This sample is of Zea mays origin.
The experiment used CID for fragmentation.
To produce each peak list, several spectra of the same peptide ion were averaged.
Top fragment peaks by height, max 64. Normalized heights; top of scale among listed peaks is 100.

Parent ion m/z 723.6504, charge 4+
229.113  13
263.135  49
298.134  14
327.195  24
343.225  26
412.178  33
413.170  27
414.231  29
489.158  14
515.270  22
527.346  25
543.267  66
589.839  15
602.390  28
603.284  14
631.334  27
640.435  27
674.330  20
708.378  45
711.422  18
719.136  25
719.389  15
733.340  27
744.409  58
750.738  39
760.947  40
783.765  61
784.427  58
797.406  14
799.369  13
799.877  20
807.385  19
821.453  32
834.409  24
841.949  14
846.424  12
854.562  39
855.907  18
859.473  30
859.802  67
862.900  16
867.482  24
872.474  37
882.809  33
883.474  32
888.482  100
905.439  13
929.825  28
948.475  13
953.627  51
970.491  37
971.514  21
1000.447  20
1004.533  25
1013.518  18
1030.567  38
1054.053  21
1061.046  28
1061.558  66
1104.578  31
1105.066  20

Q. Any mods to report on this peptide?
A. Yes, namely oxidation on M11.

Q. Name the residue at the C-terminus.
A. Lysine [K].

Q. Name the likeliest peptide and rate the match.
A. DLSNLVKPEDM(ox)ITSEHLVTLLAIVPK
Chance of being right: 0.99
Lower-ranked matches: none

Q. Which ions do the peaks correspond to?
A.
- y3, 343.225
- y5, 527.346
- y6, 640.435
- y8, 854.562
- y9, 953.627
- y11 2+, 602.390
- y14 2+, 760.947
- y19 2+, 1061.558
- y20 3+, 750.738
- y21 3+, 783.765
- y22 3+, 821.453
- y23 3+, 859.473
- y24 3+, 888.482
- b2, 229.113
- b5, 543.267
- b8, 867.482
- b24 3+, 883.474
- y18-NH3 2+, 1004.533
- b3-H2O, 298.134
- b4-H2O, 412.178
- b4-NH3, 413.170
- b19-H2O 2+, 1061.046
- a5, 515.270
- p-H2O 4+, 719.136
- p-NH3 4+, 719.389
- internal NLV, 327.195
- internal SNLV, 414.231
- internal PEDM(ox), 489.158
- y23 3+ iso1, 859.802

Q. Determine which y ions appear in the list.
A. y3, y5, y6, y8, y9, y11, y14, y19, y20, y21, y22, y23 and y24.

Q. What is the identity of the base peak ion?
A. The peak at m/z 888.482 comes from y24 3+, that is, the last 24 residues (SNLVKPEDMITSEHLVTLLAIVPK), charge 3+.

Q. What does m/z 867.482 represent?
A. That peak, m/z 867.482, is b8: the first 8 residues (DLSNLVKP), charge 1+.